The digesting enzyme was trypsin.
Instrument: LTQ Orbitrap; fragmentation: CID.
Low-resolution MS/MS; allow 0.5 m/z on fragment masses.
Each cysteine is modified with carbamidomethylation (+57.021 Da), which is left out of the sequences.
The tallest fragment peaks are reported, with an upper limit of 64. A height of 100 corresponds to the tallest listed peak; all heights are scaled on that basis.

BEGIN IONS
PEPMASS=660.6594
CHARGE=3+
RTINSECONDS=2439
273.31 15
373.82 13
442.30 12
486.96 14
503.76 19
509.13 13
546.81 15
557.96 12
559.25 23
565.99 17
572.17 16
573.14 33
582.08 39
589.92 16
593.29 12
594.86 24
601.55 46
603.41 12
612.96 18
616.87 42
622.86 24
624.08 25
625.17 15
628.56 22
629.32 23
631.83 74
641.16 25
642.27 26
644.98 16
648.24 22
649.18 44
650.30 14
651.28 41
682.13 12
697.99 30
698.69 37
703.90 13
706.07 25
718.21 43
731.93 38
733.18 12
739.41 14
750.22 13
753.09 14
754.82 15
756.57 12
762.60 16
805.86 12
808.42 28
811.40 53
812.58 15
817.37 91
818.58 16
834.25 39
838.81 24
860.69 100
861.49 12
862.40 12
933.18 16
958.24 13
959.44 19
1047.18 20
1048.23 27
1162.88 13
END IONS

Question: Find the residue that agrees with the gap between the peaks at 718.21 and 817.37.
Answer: The separation is 99.16, consistent with valine (V) at residue mass 99.07.

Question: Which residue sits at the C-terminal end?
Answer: Lysine (K).

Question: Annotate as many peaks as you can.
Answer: [(718.21, "y6"), (817.37, "y7 +V"), (754.82, "y13^2"), (559.25, "b5"), (706.07, "b6 +F"), (933.18, "b8 +LN"), (582.08, "b10^2 +TE"), (631.83, "b11^2 +V"), (682.13, "b12^2 +T"), (860.69, "b15^2 +PEM"), (573.14, "b10-18^2"), (622.86, "b11-18^2")]

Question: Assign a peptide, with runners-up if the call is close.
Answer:
1) IQDDSFLNTEVTPEMLK (near certain)